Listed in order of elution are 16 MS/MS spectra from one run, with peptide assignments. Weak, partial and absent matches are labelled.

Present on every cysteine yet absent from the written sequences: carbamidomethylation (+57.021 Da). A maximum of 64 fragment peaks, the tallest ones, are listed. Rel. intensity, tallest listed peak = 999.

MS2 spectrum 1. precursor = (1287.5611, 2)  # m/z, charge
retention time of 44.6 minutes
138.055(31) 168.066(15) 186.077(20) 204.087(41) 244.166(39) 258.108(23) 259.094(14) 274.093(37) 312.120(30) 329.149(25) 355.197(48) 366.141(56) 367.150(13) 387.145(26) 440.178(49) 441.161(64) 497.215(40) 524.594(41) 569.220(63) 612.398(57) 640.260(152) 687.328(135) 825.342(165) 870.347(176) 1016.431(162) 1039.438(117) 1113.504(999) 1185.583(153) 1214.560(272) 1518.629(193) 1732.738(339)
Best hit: QAEEQANASQSSETPAEENAEEPK (highly likely, 85%)
Error: +2.9 ppm
Measured neutral mass: 2573.108 Da
Order taken from the database: Q1-E3, E4-A8, S9-E13, P15-E18, N19-E22, P23-K24
Explained peaks: 244.166 (y2), 258.108 (EQ internal), 259.094 (EE internal), 312.120 (b3-NH3), 329.149 (b3), 355.197 (y3-H2O), 440.178 (b4-H2O), 441.161 (b4-NH3), 569.220 (b5-NH3), 640.260 (b6-NH3), 687.328 (y6), 825.342 (b8-NH3), 1039.438 (b10-H2O), 1113.504 (y10), 1214.560 (y11), 1732.738 (y16)

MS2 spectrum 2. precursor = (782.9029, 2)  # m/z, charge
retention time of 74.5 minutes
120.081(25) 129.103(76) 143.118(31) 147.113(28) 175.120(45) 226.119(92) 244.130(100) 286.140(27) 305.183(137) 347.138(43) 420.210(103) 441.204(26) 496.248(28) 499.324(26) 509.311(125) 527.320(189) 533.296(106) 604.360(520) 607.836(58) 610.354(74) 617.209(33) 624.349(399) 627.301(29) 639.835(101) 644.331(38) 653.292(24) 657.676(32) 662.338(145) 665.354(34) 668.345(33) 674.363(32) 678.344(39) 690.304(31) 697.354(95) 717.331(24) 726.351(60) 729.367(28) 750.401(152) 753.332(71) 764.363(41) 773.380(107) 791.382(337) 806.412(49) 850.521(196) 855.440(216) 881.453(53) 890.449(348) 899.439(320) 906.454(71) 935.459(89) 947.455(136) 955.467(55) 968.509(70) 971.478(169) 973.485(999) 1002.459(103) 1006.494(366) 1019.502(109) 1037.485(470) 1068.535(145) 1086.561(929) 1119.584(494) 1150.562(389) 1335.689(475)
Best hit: GIDKLM[Oxidation]VEELDGTK via the M+1 peak (almost certain, 99%)
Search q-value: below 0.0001
Taxon: Toxoplasma gondii
Measured neutral mass: 1563.791 Da (M+1 peak)
Order taken from the database: G1-I2, G12-T13
Explained peaks: 129.103 (y1-H2O), 143.118 (a2), 147.113 (y1), 286.140 (b3), 305.183 (y3), 420.210 (y4), 499.324 (a5), 509.311 (b5-H2O), 527.320 (b5), 533.296 (y5), 607.836 (y11-CH4SO++), 610.354 (b6-CH4SO), 639.835 (y11++), 644.331 (y6-H2O), 662.338 (y6), 665.354 (y12-CH4SO++), 674.363 (b6), 697.354 (y12++), 750.401 (p-CH4SO++), 791.382 (y7), 890.449 (y8), 973.485 (y9-CH4SO), 1037.485 (y9), 1150.562 (y10)

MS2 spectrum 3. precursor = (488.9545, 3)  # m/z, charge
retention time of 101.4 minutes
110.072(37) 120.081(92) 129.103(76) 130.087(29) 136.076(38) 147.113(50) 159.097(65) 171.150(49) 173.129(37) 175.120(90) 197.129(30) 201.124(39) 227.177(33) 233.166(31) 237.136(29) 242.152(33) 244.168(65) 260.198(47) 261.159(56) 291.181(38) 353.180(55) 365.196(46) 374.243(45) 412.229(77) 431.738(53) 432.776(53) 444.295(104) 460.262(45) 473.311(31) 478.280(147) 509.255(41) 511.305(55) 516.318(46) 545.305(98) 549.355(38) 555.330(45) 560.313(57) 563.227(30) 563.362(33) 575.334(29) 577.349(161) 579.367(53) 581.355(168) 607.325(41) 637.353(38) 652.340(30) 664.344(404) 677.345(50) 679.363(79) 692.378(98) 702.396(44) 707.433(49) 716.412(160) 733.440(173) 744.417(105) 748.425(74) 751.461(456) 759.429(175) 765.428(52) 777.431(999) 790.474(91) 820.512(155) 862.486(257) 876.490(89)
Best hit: KKTPPAPEQ[Deamidated]LLNK (less likely, 20%); or KKTPPAPEQLLNK via the M+1 peak (less likely, 5%)
Measured neutral mass: 1463.842 Da
Explained peaks for the first candidate: 129.103 (b2++), 130.087 (y1-NH3), 147.113 (y1), 244.168 (y4++), 261.159 (y2), 374.243 (y3), 545.305 (y10-H2O++)

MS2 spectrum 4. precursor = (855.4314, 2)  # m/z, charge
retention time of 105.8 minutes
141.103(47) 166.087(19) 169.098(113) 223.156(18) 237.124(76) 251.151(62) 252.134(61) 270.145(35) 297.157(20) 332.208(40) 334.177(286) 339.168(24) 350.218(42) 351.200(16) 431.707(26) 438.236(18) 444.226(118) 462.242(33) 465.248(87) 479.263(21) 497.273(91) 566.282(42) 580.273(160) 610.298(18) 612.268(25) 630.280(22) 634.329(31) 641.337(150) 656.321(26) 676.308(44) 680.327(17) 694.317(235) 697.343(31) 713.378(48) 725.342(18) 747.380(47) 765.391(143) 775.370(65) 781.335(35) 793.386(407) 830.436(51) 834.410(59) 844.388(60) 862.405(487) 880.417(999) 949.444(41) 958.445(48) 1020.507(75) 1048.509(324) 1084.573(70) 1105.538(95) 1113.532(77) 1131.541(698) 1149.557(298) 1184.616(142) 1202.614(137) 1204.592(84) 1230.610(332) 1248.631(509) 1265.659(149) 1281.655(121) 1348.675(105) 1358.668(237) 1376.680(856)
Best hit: HLVDN[Deamidated]NVSPATVQPAF (highly likely, 90%); or HLVDNN[Deamidated]VSPATVQPAF (less likely, 5%)
Error: +3.6 ppm
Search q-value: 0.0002
Taxon: Toxoplasma gondii
Measured neutral mass: 1708.848 Da
Order taken from the database: H1-L2, P9-A10
Explained peaks for the first candidate: 141.103 (PA-CO internal), 166.087 (y1), 169.098 (PA internal), 223.156 (a2), 237.124 (y2), 251.151 (b2), 252.134 (PAT-H2O internal), 270.145 (PAT internal), 297.157 (QPA internal), 332.208 (b3-H2O), 334.177 (y3), 350.218 (b3), 431.707 (b8-H2O++), 444.226 (y4-H2O), 465.248 (b4), 497.273 (PATVQ internal), 566.282 (b11-H2O++), 580.273 (b5), 676.308 (b6-H2O), 680.327 (b13-NH3++), 694.317 (b6), 765.391 (a7), 775.370 (b7-H2O), 793.386 (b7), 830.436 (y8), 862.405 (b8-H2O), 880.417 (b8), 1020.507 (a10), 1048.509 (b10), 1131.541 (b11-H2O), 1149.557 (b11), 1230.610 (b12-H2O), 1248.631 (b12), 1358.668 (b13-H2O), 1376.680 (b13)

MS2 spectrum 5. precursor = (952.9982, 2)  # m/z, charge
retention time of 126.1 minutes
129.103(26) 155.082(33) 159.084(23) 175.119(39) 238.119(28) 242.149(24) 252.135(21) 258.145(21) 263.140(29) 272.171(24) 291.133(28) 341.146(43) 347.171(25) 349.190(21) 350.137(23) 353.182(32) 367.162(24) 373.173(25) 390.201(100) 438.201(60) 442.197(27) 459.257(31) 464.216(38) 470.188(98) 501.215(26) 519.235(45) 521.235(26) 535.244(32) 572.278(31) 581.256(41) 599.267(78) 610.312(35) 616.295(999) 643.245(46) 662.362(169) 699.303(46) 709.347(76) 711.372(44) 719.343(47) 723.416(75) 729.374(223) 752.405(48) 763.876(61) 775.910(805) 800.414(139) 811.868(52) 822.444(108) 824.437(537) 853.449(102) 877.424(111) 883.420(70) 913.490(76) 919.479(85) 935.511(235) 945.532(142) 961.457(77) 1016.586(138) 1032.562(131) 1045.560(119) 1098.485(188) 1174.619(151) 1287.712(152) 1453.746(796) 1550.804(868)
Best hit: TPGPPPGDASLLALPENEK via the M+2 peak (almost certain, 99%)
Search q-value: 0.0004
Taxon: Toxoplasma gondii
Measured neutral mass: 1903.982 Da (M+2 peak)
Order taken from the database: T1-G3, P6-D8, A9-L11, N17-K19
Explained peaks: 129.103 (y1-H2O), 155.082 (PG internal), 238.119 (b3-H2O), 252.135 (PGP internal), 258.145 (y2-H2O), 341.146 (PEN internal), 349.190 (PGPP internal), 353.182 (b4), 367.162 (PPGD internal), 373.173 (y3-NH3), 390.201 (y3), 438.201 (PPGDA internal), 464.216 (PPPGD internal), 470.188 (PENE internal), 519.235 (y4), 599.267 (y5-NH3), 616.295 (y5), 711.372 (y6-H2O), 719.343 (b8), 729.374 (y6), 775.910 (y15++), 800.414 (y7), 824.437 (y16++), 913.490 (y8), 1174.619 (b13), 1287.712 (b14), 1453.746 (y14), 1550.804 (y15)

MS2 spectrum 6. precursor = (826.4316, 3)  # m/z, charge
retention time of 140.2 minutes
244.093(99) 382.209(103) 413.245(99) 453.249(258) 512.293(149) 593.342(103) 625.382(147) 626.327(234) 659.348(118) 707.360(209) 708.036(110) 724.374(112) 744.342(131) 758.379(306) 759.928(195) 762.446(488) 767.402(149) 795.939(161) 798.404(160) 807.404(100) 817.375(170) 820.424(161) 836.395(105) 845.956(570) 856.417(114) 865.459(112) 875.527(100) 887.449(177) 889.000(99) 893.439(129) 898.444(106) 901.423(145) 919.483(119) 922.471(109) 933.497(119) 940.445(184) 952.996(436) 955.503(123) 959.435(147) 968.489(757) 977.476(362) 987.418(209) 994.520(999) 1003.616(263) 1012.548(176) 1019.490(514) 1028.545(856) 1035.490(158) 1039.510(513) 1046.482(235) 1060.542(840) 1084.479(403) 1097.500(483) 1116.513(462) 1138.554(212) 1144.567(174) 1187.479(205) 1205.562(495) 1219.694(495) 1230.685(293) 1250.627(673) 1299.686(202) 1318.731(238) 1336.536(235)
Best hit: QDLPNAM[Oxidation]TAAEVTDKLHLHSIR via the M+1 peak (almost certain, 98%)
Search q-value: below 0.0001
Taxon: Toxoplasma gondii
Measured neutral mass: 2476.273 Da (M+1 peak)
Order taken from the database: Q1-D2, P4-A6, T8-A9, A10-V12, T13-D14, H19-R22
Explained peaks: 244.093 (b2), 512.293 (y4), 625.382 (y5), 759.928 (y13++), 762.446 (y6), 820.424 (p-NH3+++), 845.956 (y15++), 875.527 (y7), 919.483 (y16++), 1003.616 (y8), 1028.545 (y19-CH4SO++), 1060.542 (y19++), 1219.694 (y10)

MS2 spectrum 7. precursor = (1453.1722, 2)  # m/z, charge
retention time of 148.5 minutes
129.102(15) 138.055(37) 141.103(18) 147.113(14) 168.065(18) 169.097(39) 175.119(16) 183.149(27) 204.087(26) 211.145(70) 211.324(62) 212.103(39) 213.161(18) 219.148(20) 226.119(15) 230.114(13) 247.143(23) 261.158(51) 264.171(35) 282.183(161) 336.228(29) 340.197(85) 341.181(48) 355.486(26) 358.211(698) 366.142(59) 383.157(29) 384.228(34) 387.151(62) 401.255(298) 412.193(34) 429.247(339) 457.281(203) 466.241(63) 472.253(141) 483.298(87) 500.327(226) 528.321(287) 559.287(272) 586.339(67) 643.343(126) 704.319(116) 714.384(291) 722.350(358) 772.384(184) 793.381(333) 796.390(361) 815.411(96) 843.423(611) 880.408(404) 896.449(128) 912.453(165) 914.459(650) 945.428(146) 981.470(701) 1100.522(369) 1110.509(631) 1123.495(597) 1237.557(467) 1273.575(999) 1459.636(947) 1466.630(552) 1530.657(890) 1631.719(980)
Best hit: APLFVGEEAADTATAADYETSAYSNPNK via the M+2 peak (almost certain, 99%)
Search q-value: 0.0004
Taxon: Toxoplasma gondii
Measured neutral mass: 2904.330 Da (M+2 peak)
Order taken from the database: A1-P2, G6-E7, A10-D11, T12-A13, A16-D17
Explained peaks: 129.102 (y1-H2O), 141.103 (a2), 147.113 (y1), 169.097 (b2), 183.149 (PL-CO internal), 211.145 (PL internal), 212.103 (NP internal), 219.148 (FV-CO internal), 247.143 (FV internal), 261.158 (y2), 264.171 (b3-H2O), 282.183 (b3), 340.197 (y3-H2O), 341.181 (y3-NH3), 358.211 (y3), 387.151 (GEEA internal), 401.255 (a4), 429.247 (b4), 457.281 (PLFV internal), 472.253 (y4), 500.327 (a5), 528.321 (b5), 559.287 (y5), 643.343 (PLFVGE internal), 714.384 (b7), 722.350 (y6), 793.381 (y7), 843.423 (b8), 880.408 (y8), 896.449 (b9-H2O), 914.459 (b9), 981.470 (y9), 1100.522 (b11), 1110.509 (y10), 1273.575 (y11), 1459.636 (y13), 1530.657 (y14), 1631.719 (y15)

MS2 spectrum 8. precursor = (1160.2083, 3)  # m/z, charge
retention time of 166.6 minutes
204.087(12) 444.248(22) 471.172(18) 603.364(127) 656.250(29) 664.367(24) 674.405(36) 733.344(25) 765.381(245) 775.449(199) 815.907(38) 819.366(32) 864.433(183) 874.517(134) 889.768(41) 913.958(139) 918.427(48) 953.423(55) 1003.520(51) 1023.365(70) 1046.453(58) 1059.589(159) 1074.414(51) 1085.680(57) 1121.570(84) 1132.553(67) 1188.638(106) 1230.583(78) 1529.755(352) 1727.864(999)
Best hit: SADETNEAEASTEASGVVPTPDEEGQVTAPAFLR via the M+3 peak (more likely than not, 70%); or SADETN[Deamidated]EAEASTEASGVVPTPDEEGQVTAPAFLR via the M+2 peak (less likely, 15%)
Measured neutral mass: 3477.603 Da (M+3 peak)
Explained peaks for the first candidate: 471.172 (PDEE internal), 603.364 (y5), 656.250 (PDEEGQ internal), 674.405 (y6), 765.381 (y14++), 775.449 (y7), 815.907 (y15++), 864.433 (y16++), 874.517 (y8), 913.958 (y17++), 1059.589 (y10), 1188.638 (y11), 1529.755 (y14), 1727.864 (y16)

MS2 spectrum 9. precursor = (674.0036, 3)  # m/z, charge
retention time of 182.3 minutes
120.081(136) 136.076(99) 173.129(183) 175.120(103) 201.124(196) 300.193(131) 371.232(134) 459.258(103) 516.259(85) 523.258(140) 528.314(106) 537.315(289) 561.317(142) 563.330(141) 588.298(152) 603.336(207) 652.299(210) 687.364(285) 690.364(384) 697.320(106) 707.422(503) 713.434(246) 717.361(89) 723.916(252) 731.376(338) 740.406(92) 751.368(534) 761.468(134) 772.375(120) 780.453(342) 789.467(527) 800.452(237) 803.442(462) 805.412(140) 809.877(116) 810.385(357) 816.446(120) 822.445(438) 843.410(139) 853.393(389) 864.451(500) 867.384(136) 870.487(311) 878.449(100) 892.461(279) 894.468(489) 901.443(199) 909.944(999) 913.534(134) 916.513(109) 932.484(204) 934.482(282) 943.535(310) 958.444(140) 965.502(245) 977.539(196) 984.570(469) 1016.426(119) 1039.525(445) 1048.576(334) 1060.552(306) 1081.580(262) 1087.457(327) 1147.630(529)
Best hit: LRDMQQADQELESIWR via the M+2 peak (highly likely, 90%)
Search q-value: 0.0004
Measured neutral mass: 2018.989 Da (M+2 peak)
Order taken from the database: L1-M4, S13-W15
Explained peaks: 175.120 (y1), 516.259 (b4), 561.317 (y4), 588.298 (y9++), 690.364 (y5), 772.375 (b6), 803.442 (y6), 843.410 (b7), 932.484 (y7), 958.444 (b8), 1060.552 (y8)

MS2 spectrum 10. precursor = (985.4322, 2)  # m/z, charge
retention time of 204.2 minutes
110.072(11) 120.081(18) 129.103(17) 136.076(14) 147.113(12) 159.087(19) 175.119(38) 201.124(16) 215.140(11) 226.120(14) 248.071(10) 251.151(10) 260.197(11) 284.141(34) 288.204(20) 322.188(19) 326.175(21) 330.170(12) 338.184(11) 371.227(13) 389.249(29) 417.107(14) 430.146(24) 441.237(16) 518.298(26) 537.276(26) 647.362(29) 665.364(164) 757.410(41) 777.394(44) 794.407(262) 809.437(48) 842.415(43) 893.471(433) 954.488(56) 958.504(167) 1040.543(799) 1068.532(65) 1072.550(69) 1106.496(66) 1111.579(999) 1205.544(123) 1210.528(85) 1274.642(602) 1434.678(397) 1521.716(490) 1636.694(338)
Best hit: GGMSDSCYAFVEFETIR via the M+1 peak (almost certain, 99%)
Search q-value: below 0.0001
Measured neutral mass: 1968.850 Da (M+1 peak)
Order taken from the database: G1-D5
Explained peaks: 120.081 (imm(F)), 136.076 (imm(Y)), 175.119 (y1), 215.140 (TI internal), 248.071 (SC internal), 288.204 (y2), 389.249 (y3), 430.146 (b5-H2O), 518.298 (y4), 647.362 (y5-H2O), 665.364 (y5), 794.407 (y6), 893.471 (y7), 1040.543 (y8), 1111.579 (y9), 1274.642 (y10), 1434.678 (y11), 1521.716 (y12)

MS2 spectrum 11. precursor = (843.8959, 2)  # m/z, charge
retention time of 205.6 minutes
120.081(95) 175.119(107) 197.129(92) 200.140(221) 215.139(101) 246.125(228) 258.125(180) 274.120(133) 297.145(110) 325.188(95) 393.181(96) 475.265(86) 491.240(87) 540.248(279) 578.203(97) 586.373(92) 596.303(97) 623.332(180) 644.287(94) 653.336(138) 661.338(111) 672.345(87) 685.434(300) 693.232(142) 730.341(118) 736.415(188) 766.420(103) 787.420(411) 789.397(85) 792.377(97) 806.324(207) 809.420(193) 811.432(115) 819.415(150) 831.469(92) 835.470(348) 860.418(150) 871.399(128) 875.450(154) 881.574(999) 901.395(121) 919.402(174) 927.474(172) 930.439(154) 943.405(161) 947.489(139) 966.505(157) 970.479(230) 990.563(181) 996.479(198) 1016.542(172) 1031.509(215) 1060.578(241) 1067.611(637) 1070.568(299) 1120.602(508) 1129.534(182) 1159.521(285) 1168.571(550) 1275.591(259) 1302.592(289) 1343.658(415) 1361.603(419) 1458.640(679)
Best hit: NLPSDYDDLLFMDK via the M+1 peak (almost certain, 99%)
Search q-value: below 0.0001
Taxon: Toxoplasma gondii
Measured neutral mass: 1685.777 Da (M+1 peak)
Order taken from the database: N1-L2, S4-D5, M12-K14
Explained peaks: 120.081 (imm(F)), 200.140 (a2), 325.188 (b3), 393.181 (y3), 540.248 (y4), 653.336 (y5), 766.420 (y6), 996.479 (y8), 1159.521 (y9), 1275.591 (b11-H2O), 1361.603 (y11), 1458.640 (y12)

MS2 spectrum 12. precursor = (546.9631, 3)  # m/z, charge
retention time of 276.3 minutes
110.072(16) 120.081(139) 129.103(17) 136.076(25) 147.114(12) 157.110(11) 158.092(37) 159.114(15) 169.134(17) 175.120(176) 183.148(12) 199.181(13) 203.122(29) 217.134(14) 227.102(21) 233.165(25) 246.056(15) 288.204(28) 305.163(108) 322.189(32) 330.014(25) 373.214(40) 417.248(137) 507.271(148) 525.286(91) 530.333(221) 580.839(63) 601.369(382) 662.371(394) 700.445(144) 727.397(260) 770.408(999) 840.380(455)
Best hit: VSEYIPEVVALIER with a sodium ion in place of a proton (+21.982 Da) (unlocalised) (highly likely, 90%)
Measured neutral mass: 1637.867 Da
Explained peaks: 136.076 (imm(Y)), 157.110 (y1-H2O), 158.092 (y1-NH3), 159.114 (a2), 175.120 (y1), 417.248 (y3), 530.333 (y4), 580.839 (y10++), 601.369 (y5), 662.371 (y11++), 700.445 (y6), 770.408 (y13++), 840.380 (b7)

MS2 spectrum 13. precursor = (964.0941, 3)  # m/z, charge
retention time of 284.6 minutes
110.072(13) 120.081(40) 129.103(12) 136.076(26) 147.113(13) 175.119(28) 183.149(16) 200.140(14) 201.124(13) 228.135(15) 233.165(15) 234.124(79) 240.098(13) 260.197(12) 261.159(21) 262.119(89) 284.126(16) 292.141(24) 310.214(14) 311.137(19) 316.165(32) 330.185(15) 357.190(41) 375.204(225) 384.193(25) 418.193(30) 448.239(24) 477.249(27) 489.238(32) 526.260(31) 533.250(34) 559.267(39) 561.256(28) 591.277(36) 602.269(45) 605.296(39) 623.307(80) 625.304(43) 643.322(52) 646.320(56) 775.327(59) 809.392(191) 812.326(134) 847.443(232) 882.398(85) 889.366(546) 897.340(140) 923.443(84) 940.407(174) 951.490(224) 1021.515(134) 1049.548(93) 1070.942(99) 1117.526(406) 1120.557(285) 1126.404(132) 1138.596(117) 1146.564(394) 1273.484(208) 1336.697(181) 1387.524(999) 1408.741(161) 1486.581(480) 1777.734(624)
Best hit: NFLFNIFDTPGHVNFNDECCAAMR via the M+1 peak (more likely than not, 80%); or NFLFN[Deamidated]IFDTPGHVNFNDECCAAMR (less likely, 15%)
Measured neutral mass: 2889.260 Da (M+1 peak)
Explained peaks for the first candidate: 110.072 (imm(H)), 120.081 (imm(F)), 175.119 (y1), 200.140 (NI-CO internal), 228.135 (NI internal), 233.165 (FL-CO internal), 234.124 (a2), 261.159 (FL internal), 262.119 (b2), 292.141 (PGH internal), 357.190 (b3-H2O), 375.204 (b3), 448.239 (y4), 812.326 (y13++), 889.366 (y15++), 897.340 (y7), 1070.942 (y18++), 1126.404 (y9), 1273.484 (y10), 1387.524 (y11), 1486.581 (y12), 1777.734 (y15)

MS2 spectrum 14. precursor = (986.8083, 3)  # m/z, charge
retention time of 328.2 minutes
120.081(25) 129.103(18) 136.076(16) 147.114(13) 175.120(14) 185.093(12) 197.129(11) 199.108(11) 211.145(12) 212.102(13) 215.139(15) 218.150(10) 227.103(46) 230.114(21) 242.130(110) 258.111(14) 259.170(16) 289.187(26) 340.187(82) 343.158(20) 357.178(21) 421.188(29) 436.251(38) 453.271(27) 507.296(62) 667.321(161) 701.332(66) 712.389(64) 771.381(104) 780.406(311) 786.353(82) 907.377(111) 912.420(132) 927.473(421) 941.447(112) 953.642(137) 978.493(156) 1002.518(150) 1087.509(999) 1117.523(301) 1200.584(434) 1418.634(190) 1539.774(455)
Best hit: ASTTQEGEKGETQAPELLCFLCAFAAK via the M+1 peak (highly likely, 90%)
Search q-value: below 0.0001
Taxon: Toxoplasma gondii
Measured neutral mass: 2957.403 Da (M+1 peak)
Order taken from the database: A1-A14, P15-L17
Explained peaks: 120.081 (imm(F)), 129.103 (y1-H2O), 147.114 (y1), 199.108 (PE-CO internal), 212.102 (TQ-H2O internal), 218.150 (y2), 227.103 (PE internal), 230.114 (TQ internal), 258.111 (QE internal), 289.187 (y3), 340.187 (PEL internal), 343.158 (b4-H2O), 421.188 (LCF internal), 436.251 (y4), 453.271 (PELL internal), 507.296 (y5), 667.321 (y6), 780.406 (y7), 927.473 (y8), 1087.509 (y9), 1200.584 (y10), 1418.634 (b14), 1539.774 (y13)

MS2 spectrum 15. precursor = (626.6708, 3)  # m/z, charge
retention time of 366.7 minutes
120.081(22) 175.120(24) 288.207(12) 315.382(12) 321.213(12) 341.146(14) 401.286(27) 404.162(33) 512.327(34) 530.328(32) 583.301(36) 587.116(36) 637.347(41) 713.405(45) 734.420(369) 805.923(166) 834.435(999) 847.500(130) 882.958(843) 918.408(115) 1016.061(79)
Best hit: IPGGEEALELLGFELLR + a sodium ion in place of a proton (+21.982 Da) (site open) (highly likely, 90%)
Taxon: Toxoplasma gondii
Measured neutral mass: 1876.991 Da
Explained peaks: 120.081 (imm(F)), 175.120 (y1), 288.207 (y2), 401.286 (y3), 530.328 (y4), 734.420 (y6), 805.923 (y14++), 834.435 (y15++), 847.500 (y7), 882.958 (y16++), 918.408 (b9)

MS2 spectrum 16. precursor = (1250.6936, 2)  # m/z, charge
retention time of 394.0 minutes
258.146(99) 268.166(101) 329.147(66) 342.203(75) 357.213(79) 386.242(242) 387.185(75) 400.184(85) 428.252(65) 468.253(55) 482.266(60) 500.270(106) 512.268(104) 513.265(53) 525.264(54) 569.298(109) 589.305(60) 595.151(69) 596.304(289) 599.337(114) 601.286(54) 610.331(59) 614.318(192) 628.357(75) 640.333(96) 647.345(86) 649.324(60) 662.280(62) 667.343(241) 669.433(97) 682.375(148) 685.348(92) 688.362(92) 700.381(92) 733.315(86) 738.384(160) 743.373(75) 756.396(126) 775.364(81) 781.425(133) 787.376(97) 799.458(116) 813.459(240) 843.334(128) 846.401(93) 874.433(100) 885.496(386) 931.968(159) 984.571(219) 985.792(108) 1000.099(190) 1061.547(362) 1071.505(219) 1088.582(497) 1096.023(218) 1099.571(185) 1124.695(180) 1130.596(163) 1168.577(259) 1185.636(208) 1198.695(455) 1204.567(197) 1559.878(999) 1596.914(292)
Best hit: ATLAAGEAAFDALVTLVSEGIIKPAA via the M+1 peak (highly likely, 90%)
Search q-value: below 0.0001
Taxon: Toxoplasma gondii
Measured neutral mass: 2499.373 Da (M+1 peak)
Order taken from the database: A1-A4, G6-E7, D11-V14, T15-L16, S18-E19, G20-I22, P24-A26
Explained peaks: 258.146 (y3), 268.166 (b3-H2O), 329.147 (AAGE internal), 357.213 (b4), 386.242 (y4), 387.185 (SEGI internal), 428.252 (b5), 596.304 (b7-H2O), 614.318 (b7), 667.343 (b8-H2O), 669.433 (y7), 685.348 (b8), 738.384 (b9-H2O), 756.396 (b9), 885.496 (y9), 984.571 (y10), 1071.505 (b12-H2O), 1198.695 (y12), 1596.914 (y16)

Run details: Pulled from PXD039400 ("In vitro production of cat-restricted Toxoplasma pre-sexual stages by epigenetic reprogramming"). Species in the dataset: Homo sapiens and Toxoplasma gondii RH. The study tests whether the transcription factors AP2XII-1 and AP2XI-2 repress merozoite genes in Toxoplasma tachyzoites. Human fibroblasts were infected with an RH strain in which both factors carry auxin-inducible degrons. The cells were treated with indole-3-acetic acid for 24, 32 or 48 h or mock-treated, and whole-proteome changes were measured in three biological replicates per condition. The sample: strain: RH AP2XII-1 mAID / AP2XI-2 mAID; material: infected human foreskin fibroblast cells; genotype: AP2XII-1 and AP2XI-2 conditional double knockdown (auxin-inducible degron); treatment: indole-3-acetic acid (AP2 depletion); time: 48 h; medium: DMEM with 10% fetal bovine serum. For digestion, trypsin was used. Run on Q Exactive HF.